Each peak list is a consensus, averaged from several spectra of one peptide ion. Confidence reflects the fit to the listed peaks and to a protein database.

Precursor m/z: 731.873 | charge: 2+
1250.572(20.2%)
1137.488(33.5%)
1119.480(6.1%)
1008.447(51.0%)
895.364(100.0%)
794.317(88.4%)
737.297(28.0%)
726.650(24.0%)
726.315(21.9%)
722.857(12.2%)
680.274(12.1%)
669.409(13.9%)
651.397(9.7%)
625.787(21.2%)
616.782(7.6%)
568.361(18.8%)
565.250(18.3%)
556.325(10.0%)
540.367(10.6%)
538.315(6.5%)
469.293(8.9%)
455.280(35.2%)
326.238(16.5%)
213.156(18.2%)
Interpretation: VLLELTGGDSTSDR [99%]
Mods: none
Monoisotopic mass: 1461.7311 Da
Ions assigned: 565.25 y5 | 680.27 y6 | 737.30 y7 | 794.32 y8 | 895.36 y9 | 1008.45 y10 | 1137.49 y11 | 1250.57 y12 | 625.79 y12^2 | 213.16 b2 | 326.24 b3 | 455.28 b4 | 568.36 b5 | 669.41 b6 | 1119.48 y11-18 | 616.78 y12-18^2 | 651.40 b6-18 | 540.37 a5 | 722.86 p-18^2 | 469.29 int(LLEL)

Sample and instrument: Biological source: Zea mays. Peptides were fragmented with CID.